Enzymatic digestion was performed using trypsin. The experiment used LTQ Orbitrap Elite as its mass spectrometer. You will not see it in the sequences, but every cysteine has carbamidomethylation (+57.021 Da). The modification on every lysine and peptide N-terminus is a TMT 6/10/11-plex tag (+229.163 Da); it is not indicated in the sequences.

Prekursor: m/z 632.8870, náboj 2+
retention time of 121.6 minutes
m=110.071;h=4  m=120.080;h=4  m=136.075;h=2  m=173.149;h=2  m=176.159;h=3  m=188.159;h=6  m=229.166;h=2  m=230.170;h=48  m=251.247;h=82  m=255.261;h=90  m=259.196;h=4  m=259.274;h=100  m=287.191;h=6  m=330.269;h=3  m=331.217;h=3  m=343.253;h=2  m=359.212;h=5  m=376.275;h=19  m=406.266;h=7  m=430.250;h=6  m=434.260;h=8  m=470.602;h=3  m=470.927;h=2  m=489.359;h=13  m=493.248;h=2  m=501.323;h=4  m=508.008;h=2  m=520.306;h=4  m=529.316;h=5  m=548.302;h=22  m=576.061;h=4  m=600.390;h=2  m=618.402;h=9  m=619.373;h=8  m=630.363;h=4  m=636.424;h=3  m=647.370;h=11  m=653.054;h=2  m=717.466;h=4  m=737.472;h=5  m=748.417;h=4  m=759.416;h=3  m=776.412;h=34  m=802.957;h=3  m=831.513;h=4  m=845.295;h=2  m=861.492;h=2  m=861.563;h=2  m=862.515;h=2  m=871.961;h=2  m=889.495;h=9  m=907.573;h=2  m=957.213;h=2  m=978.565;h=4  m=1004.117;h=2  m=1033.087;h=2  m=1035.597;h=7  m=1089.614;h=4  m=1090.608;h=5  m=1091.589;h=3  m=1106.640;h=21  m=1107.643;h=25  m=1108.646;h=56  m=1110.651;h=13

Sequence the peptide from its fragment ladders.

At charge 2+, a precursor m/z of 632.8870 gives a neutral mass of 1263.759 Da.

Start at 19.018 (water plus a proton) and follow the y series from the C-terminus:
y1 376.275: +357.257 = K(+229.16)
y2 489.359: +113.084 = L/I
y3 618.402: +129.043 = E
y4 717.466: +99.064 = V
y5 831.513: +114.047 = N
How far from the last y ion to MH+? 433.25 = perhaps F + G, after taking off the terminal +229.16 (order unknown)

b-ion series, N-terminus onward, starting at 1.007 (a proton):
b1 287.191: +286.184 = G with the terminal +229.16
b2 434.260: +147.069 = F
b3 548.302: +114.042 = N
b4 647.370: +99.068 = V
b5 776.412: +129.042 = E
b6 889.495: +113.083 = L/I
Gap between the last b ion and the whole peptide (MH+, less water): 357.26 = K(+229.16)

Peptide match GFNVELK; calc. mass 1263.759 Da. The ladders do not distinguish L from I.

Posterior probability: 99%
Interpreted peaks:
230.170 intact tag
776.412 b5
548.302 b3
376.275 y1
489.359 y2
647.370 b4
618.402 y3
889.495 b6
619.373 a4
434.260 b2
406.266 a2
287.191 b1
259.196 a1
120.080 imm F
831.513 y5
748.417 a5
717.466 y4
520.306 a3
600.390 y3-18